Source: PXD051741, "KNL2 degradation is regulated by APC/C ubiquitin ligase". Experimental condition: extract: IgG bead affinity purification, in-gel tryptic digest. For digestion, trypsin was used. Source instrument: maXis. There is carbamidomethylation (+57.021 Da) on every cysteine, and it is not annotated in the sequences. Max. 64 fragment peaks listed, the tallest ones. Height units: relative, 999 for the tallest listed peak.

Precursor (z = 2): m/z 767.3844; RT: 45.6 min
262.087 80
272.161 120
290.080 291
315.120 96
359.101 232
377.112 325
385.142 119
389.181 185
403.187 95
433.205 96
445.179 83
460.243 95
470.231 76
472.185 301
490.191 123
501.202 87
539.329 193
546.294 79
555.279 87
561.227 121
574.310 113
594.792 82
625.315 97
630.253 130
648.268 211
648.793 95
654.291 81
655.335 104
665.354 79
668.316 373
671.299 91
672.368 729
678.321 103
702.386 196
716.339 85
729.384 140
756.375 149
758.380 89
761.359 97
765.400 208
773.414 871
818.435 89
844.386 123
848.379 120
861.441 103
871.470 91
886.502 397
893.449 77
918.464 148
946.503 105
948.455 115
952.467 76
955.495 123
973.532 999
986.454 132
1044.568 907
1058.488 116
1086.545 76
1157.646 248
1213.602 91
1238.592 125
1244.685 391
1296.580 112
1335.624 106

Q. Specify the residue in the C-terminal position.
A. Arginine, symbol R.

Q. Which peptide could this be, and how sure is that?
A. CESLASLTPATLDR
Conf.: 99%

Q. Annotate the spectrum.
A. 973.532 -> y9 | 1044.568 -> y10 | 773.414 -> y7 | 672.368 -> y6 | 886.502 -> y8 | 1244.685 -> y12 | 377.112 -> b3 | 472.185 -> b4-H2O | 290.080 -> b2 | 1157.646 -> y11 | 359.101 -> b3-H2O | 648.268 -> b6 | 630.253 -> b6-H2O | 844.386 -> b8-H2O | 490.191 -> b4 | 561.227 -> b5 | 272.161 -> int SLA | 655.335 -> y6-NH3 | 761.359 -> b7 | 758.380 -> precursor-H2O++ | 262.087 -> a2

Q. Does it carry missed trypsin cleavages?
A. Missed cleavages: none.

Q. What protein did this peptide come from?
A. Protein FAM91A1 (C24_LOCUS3421, A0A5S9WLU8), residues 619 to 632; the same sequence is also encoded elsewhere (other genes: 6).

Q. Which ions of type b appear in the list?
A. b2, b3, b4, b5, b6 and b7.